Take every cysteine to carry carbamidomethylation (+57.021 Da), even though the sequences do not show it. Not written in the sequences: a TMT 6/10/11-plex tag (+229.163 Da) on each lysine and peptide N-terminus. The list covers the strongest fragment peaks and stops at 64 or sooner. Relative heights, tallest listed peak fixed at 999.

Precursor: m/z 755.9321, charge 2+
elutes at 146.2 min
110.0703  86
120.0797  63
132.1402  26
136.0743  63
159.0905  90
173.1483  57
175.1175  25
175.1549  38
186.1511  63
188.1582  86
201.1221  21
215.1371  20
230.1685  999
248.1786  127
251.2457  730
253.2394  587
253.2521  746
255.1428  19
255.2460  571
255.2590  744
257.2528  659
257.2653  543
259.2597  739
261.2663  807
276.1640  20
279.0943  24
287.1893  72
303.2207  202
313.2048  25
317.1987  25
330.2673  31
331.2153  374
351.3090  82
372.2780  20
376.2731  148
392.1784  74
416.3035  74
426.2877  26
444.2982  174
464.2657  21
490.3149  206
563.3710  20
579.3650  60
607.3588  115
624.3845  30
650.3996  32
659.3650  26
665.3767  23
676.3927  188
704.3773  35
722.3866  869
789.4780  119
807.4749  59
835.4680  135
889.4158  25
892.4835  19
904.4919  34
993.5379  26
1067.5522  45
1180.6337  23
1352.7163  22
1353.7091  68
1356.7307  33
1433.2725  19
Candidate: TLYDIWNK
Confidence: secure
PTMs: only the fixed ones | Monoisotopic mass: 1509.8597 Da | Error: -6.7 ppm | Intensity explained: 35% | Source protein: Glutamate carboxypeptidase 2 (MGAL_10B071643, A0A8B6F005) | Protein's organism: Mytilus galloprovincialis | Order taken from the database: none
Ions assigned: 230.1685 -> intact tag; 722.3866 -> b4; 331.2153 -> b1; 490.3149 -> y2; 303.2207 -> a1; 676.3927 -> y3; 444.2982 -> b2; 376.2731 -> y1; 835.4680 -> b5; 789.4780 -> y4; 607.3588 -> b3; 159.0905 -> imm. W; 392.1784 -> int. LYD; 416.3035 -> a2; 136.0743 -> imm. Y; 579.3650 -> a3; 807.4749 -> a5; 704.3773 -> b4-H2O; 426.2877 -> b2-H2O; 659.3650 -> y3-NH3

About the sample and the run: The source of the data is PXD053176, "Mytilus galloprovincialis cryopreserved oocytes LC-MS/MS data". Species of origin: Mytilus galloprovincialis. Sample conditions: material: oocytes; multiplexed conditions: seawater control, DMSO 1.5 M, ethylene glycol 1.5 M, each cryoprotectant with flash freezing or monitored slow freezing; fraction: 7. Protein cleavage by trypsin. MS instrument: LTQ Orbitrap Elite.